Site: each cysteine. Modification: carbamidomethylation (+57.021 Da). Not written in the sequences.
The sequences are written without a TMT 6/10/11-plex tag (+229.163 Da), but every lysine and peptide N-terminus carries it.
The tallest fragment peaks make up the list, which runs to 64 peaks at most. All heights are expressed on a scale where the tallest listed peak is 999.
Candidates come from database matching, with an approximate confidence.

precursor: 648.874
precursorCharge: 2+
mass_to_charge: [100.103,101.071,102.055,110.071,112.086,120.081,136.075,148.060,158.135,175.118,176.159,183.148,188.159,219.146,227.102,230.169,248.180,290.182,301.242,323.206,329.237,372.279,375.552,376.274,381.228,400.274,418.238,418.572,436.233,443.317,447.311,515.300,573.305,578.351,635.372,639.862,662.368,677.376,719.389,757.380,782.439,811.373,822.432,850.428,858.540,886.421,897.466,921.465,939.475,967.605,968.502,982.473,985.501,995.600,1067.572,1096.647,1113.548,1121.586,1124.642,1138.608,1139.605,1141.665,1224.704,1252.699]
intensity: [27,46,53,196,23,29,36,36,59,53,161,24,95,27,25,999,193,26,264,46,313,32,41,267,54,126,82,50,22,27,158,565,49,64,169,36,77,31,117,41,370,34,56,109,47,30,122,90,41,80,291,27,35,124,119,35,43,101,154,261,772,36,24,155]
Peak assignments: 120.081 [imm(F)], 230.169 [intact tag], 301.242 [a1], 329.237 [b1], 372.279 [a2], 376.274 [y1], 400.274 [b2], 447.311 [y2], 515.300 [b3], 578.351 [y3], 635.372 [y4], 639.862 [parent-18(2+)], 662.368 [b4], 719.389 [b5], 782.439 [y5], 822.432 [a6], 850.428 [b6], 897.466 [y6], 921.465 [b7], 968.502 [y7]
Sequence: VADFGMAK, 99%
Modified residues: only the fixed ones; Molecular formula: C53[13C]8H99N11[15N]2O15S; Share of listed intensity explained: 54%; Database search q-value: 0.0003; Neutral mass: 1295.733 Da

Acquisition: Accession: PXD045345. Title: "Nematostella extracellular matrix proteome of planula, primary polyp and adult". Derived from Nematostella vectensis. Sample details: material: decellularized mesoglea (extracellular matrix). Proteolysis: trypsin. The measurements were made on Q Exactive.